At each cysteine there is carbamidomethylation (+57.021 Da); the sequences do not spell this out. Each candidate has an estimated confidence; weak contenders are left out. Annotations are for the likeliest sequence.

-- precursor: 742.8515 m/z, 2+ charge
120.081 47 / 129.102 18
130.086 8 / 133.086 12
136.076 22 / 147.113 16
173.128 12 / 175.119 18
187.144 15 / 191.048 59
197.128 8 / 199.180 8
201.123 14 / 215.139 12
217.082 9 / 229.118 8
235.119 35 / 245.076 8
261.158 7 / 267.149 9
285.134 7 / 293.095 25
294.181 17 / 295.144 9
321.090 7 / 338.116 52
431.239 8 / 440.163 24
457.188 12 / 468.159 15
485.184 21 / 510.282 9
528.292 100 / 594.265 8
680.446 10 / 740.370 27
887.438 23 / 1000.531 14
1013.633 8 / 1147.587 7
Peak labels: y1 +K 147.113 | y2 +F 294.181 | y3 +H 431.239 | y4 +P 528.292 | y6 +PD 740.370 | y7 +F 887.438 | y8 +L 1000.531 | y9 +F 1147.587 | b1 +[Carbamyl]-M[Oxidation] 191.048 | b2 +F 338.116 | b3 +F 485.184 | y1-H2O 129.102 | y1-NH3 130.086 | y4-H2O 510.282 | a3 457.188 | int(PH) 235.119 | int(FL) 261.158 | int(FF-CO) 267.149 | int(HF) 285.134 | int(FF) 295.144 | int(PDPHF) 594.265 | imm(F) 120.081
Putative peptide: [Carbamyl]-M[Oxidation]FFLFPDPHFK - 99%
PTMs: carbamylation on the N-terminus and oxidation on M1; Calculated monoisotopic mass: 1483.6958 Da; Matched intensity: 69%; Source protein: tRNA (guanine-N(7)-)-methyltransferase (METTL1, Q9UBP6); Protein positions: 157-167; Taxon: Homo sapiens; Precursor neutral mass: 1483.688 Da; Order taken from the database: P6-D7

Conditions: Taxon: Homo sapiens. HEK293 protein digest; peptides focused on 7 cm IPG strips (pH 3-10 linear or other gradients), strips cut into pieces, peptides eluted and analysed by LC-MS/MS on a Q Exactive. Recorded for this sample: run type: fraction series; strain: HEK293; material: cells; dose: 250 µg peptide; fraction: 04. The proteins had been digested by trypsin. Tandem mass spectra were obtained by HCD.